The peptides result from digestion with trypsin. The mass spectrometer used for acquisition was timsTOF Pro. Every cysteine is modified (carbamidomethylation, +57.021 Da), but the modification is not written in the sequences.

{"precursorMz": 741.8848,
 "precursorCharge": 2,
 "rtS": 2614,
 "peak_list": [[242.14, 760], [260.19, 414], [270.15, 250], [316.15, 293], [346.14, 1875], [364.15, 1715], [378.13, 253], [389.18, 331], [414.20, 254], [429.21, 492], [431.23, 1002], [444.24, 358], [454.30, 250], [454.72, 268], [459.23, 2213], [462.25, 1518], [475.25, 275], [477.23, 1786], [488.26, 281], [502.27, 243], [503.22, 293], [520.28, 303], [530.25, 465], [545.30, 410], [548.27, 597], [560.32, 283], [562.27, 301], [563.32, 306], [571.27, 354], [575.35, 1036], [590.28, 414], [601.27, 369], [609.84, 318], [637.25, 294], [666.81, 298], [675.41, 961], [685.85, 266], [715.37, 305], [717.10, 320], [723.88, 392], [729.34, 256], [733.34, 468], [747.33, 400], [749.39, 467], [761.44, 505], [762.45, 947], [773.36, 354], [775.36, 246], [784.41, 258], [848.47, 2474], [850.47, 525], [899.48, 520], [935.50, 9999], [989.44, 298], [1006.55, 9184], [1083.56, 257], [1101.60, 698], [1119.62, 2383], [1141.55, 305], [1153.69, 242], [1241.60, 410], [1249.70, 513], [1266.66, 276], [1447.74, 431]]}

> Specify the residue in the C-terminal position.
Lysine, K.

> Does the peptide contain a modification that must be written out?
No, none.

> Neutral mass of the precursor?
Applying (m/z − 1.00728) × 2 yields 1481.755 Da.

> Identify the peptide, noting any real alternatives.
ESFLASSSVISDLK
Assignment confidence: 99%

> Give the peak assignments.
260.19 (y2) | 316.15 (ISD internal) | 346.14 (b3-H2O) | 364.15 (b3) | 444.24 (y4-H2O) | 459.23 (b4-H2O) | 462.25 (y4) | 477.23 (b4) | 520.28 (a5) | 548.27 (b5) | 560.32 (y11++) | 761.44 (y7) | 848.47 (y8) | 935.50 (y9) | 1006.55 (y10) | 1101.60 (y11-H2O) | 1119.62 (y11)